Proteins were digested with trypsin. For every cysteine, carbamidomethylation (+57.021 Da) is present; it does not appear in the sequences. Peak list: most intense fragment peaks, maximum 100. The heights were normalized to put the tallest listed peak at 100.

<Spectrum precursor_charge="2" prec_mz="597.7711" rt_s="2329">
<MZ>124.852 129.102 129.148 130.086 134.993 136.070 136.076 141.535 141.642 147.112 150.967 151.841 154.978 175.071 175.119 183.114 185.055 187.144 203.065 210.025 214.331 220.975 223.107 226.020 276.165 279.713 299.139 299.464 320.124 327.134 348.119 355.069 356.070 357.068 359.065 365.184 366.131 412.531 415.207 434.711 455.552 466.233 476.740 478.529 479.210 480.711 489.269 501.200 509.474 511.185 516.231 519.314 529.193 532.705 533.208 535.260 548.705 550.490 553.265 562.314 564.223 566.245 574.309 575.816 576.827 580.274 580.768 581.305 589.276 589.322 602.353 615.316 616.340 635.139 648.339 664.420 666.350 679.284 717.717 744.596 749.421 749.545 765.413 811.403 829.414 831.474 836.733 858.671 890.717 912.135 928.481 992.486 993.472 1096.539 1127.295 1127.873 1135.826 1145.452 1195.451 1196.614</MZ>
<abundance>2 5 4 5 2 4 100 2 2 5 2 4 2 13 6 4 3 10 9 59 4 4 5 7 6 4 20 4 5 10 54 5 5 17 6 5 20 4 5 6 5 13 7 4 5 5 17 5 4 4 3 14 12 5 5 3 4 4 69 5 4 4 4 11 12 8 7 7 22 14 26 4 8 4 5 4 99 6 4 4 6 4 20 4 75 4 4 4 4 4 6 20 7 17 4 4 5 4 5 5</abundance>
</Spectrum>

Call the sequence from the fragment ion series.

The 2+ precursor ion, m/z 597.7711, has neutral mass 1193.528 Da.

y ladder (C-terminus first), start = water + proton (19.018):
y1 147.112: +128.094 = K
y3 365.184: +218.072 = tentatively A + M(+15.99), or M + S, order unknown
y4 466.233: +101.049 = T
y5 553.265: +87.032 = S
y6 666.350: +113.085 = L/I
y7 829.414: +163.064 = Y
y8 992.486: +163.072 = Y
Delta (MH+ - last y): 202.05 = tentatively D + S, order unknown

Beginning at a proton (1.007), read the b ions from the N-terminus:
b2 203.065: +202.058 = tentatively A + M, or D + S, order unknown
b3 366.131: +163.066 = Y
b4 529.193: +163.062 = Y

Sequence with mass gaps: [202.058 Da]YYLST[218.072 Da]K. L = Leu or Ile.

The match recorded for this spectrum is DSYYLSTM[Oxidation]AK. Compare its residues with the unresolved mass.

202.058: DS, 202.059 by calculation
218.072: M[Oxidation]A, 218.073 by calculation
Total: 1193.527 Da calculated, 1193.528 Da from the precursor.

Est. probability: 99%
Fragment ions: 136.076 (Imm-Y) | 666.350 (y6) | 829.414 (y7) | 553.265 (y5) | 348.119 (b3-H2O) | 602.353 (y6-CH4SO) | 299.139 (int YY-CO) | 992.486 (y8) | 366.131 (b3) | 765.413 (y7-CH4SO) | 489.269 (y5-CH4SO) | 466.233 (y4) | 175.071 (a2) | 529.193 (b4) | 327.134 (int YY) | 203.065 (b2) | 928.481 (y8-CH4SO) | 365.184 (y3) | 648.339 (y6-H2O) | 415.207 (y7++) | 147.112 (y1) | 501.200 (a4) | 129.102 (y1-H2O) | 130.086 (y1-NH3) | 511.185 (b4-H2O) | 811.403 (y7-H2O) | 185.055 (b2-H2O) | 535.260 (y5-H2O)